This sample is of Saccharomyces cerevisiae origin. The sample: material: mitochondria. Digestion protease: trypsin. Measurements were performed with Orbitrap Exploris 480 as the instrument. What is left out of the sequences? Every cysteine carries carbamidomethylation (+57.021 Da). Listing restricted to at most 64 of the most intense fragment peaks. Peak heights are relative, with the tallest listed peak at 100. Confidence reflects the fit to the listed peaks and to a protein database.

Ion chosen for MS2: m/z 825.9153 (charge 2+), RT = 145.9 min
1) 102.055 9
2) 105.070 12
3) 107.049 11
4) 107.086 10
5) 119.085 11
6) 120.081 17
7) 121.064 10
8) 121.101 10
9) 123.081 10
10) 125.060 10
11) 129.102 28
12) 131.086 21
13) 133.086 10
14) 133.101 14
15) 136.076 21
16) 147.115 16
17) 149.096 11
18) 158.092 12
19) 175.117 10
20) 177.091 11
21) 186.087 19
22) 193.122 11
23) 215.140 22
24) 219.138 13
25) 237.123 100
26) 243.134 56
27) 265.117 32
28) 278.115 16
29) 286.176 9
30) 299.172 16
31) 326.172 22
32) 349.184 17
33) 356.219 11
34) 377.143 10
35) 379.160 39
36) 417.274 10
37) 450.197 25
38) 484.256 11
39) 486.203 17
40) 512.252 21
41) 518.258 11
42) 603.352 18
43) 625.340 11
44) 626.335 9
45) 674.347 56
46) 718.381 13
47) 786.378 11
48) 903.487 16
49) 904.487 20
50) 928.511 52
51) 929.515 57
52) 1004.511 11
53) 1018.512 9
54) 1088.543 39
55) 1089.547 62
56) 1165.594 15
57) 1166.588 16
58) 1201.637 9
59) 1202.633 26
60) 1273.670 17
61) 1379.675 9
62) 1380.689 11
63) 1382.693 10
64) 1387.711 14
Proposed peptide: not identified